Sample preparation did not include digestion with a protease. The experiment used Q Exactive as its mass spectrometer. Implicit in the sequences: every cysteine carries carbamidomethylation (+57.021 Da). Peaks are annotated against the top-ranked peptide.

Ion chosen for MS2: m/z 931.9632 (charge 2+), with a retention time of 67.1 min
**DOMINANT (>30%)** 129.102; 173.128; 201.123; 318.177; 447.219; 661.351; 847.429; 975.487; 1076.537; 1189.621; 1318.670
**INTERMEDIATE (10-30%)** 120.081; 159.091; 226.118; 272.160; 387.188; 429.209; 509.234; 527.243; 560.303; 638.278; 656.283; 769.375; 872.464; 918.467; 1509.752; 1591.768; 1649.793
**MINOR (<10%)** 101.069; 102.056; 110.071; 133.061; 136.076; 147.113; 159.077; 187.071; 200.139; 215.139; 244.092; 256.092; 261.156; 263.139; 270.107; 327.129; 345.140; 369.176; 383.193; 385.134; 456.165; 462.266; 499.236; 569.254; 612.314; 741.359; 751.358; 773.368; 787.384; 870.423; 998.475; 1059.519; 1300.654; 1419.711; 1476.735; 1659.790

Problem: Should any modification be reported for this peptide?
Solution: None to report.

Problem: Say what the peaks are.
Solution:
- y1, 147.113
- y2, 261.156
- y3, 318.177
- y4, 447.219
- y5, 560.303
- y6, 661.351
- y7, 847.429
- y8, 918.467
- y9, 975.487
- y10, 1076.537
- y11, 1189.621
- y12, 1318.670
- y13, 1419.711
- y14, 1476.735
- y15, 1591.768
- b2, 201.123
- b3, 272.160
- b4, 387.188
- b8, 787.384
- y1-H2O, 129.102
- y4-H2O, 429.209
- y10-NH3, 1059.519
- y12-H2O, 1300.654
- b4-H2O, 369.176
- b6-H2O, 527.243
- b7-H2O, 656.283
- b8-H2O, 769.375
- b9-H2O, 870.423
- b11-H2O, 998.475
- a2, 173.128
- internal-GT, 159.077
- internal-AD, 187.071
- internal-LT, 215.139
- internal-ADG, 244.092
- internal-ADGT, 345.140
- imm E, 102.056
- imm W, 159.091

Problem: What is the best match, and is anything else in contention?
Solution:
* SLADGTELTGAWTIEGNK (0.99)

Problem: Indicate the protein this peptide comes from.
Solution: Fatty acid-binding protein, intestinal (Fabp2, P55050), residues 72 to 89.

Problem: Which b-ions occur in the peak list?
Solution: b2, b3, b4 and b8.